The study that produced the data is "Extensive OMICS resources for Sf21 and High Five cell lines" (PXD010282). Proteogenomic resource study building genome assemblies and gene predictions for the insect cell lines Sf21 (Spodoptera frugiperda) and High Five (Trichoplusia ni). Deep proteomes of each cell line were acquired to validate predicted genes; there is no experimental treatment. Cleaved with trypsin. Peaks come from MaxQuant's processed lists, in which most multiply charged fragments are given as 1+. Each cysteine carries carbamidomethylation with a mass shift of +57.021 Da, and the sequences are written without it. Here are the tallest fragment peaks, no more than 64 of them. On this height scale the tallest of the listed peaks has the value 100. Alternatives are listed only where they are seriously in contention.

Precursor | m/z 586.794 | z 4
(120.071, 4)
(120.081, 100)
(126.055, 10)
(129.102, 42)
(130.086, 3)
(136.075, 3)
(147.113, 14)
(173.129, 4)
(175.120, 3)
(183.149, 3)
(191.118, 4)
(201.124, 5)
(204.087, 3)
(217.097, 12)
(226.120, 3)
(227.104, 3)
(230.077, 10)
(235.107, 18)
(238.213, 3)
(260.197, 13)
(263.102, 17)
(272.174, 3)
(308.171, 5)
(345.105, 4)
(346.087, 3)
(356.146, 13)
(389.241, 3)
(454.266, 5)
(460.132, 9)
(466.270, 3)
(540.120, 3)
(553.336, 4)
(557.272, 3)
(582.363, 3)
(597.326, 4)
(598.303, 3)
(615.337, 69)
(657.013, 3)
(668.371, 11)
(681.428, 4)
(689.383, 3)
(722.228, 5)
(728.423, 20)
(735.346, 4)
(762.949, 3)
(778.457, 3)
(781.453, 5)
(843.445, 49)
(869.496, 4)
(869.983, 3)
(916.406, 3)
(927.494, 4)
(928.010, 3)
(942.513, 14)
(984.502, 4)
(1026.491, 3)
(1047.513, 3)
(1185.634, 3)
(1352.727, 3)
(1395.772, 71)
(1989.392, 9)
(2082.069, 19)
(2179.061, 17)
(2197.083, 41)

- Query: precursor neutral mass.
  Subtract 1.00728 from the m/z and multiply the result by 4: 2343.147 Da.

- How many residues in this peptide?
  Length: 20 residues.

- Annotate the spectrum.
  immonium F 120.081 | y1-H2O 129.102 | y1-NH3 130.086 | y1 147.113 | internal PE 227.104 | internal DN 230.077 | a2 235.107 | y2 260.197 | b2 263.102 | y5^2 308.171 | internal DND 345.105 | internal DDD 346.087 | internal PEE 356.146 | y3 389.241 | internal KPLD 454.266 | internal DNDD 460.132 | internal PLDKV 553.336 | y5-H2O 597.326 | y5-NH3 598.303 | y5 615.337 | y12-H2O^2 689.383 | b6 722.228 | y6 728.423 | y7 843.445 | y8 942.513 | y17^2 984.502 | y10 1185.634 | y12 1395.772 | y18 2082.069 | y19-H2O 2179.061 | y19 2197.083

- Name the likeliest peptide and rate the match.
  FDNDDDVKPLDKVDIPEELK 99%

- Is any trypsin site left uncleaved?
  1 (after K12).

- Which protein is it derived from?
  Nucleolar GTP-binding protein 2 (LOC113501444, A0A7E5WCK4, Trichoplusia ni), residues 534 to 553.